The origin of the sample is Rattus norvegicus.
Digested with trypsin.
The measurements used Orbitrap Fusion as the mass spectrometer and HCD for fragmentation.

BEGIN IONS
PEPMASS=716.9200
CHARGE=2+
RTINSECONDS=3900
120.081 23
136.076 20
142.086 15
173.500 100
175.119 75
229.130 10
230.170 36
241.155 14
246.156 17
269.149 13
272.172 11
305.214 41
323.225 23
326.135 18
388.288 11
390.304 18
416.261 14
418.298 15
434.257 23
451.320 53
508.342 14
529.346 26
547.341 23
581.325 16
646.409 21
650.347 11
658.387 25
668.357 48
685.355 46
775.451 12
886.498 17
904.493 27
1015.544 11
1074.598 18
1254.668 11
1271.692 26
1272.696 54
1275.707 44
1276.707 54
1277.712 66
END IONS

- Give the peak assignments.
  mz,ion
175.119,y1 +R
246.156,y2 +A
416.261,y4 +GL
529.346,y5 +L
658.387,y6 +E
886.498,y8 +VE
1015.544,y9 +E
418.298,b1 +[+304.2071]-L
547.341,b2 +E
646.409,b3 +V
775.451,b4 +E
904.493,b5 +E
1074.598,b7 +LG
229.130,y2-17
390.304,a1
305.214,cleaved tag

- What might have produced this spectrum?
  [+304.2071]-LEVEELGLAR [confident]

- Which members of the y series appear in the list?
  y1, y2, y4, y5, y6, y8 and y9.

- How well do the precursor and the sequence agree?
  The error is -0.2 ppm relative to the theoretical m/z of 716.9202.

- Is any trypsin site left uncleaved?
  None.

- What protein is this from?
  Testis-specific Y-encoded-like protein 5 (Tspyl5, D3ZLU5), residues 274 to 283.